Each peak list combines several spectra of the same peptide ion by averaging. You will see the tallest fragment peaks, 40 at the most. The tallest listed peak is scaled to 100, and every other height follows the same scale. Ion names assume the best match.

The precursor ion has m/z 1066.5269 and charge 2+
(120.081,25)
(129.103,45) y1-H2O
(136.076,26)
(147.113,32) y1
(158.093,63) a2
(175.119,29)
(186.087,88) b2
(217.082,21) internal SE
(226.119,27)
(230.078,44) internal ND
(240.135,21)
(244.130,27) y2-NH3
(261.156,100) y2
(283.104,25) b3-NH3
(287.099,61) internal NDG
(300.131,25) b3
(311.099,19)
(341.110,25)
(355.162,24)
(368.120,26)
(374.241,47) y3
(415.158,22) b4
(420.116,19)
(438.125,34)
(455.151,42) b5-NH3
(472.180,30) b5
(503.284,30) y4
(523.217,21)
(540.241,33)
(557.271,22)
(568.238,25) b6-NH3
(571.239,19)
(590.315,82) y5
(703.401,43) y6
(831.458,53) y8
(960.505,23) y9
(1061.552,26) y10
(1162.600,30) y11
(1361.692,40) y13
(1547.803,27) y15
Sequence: NANDGISVAQTTEGALSEINK [99%]
Molecular formula: C87H146N26O36; Matched intensity: 74%; Bonds covered: 16 of 20; Order not shown by the fragments: N1-A2, S7-V8, A9-Q10, G14-A15

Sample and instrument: Sampled organism(s): Escherichia coli. How were the ions fragmented? By HCD.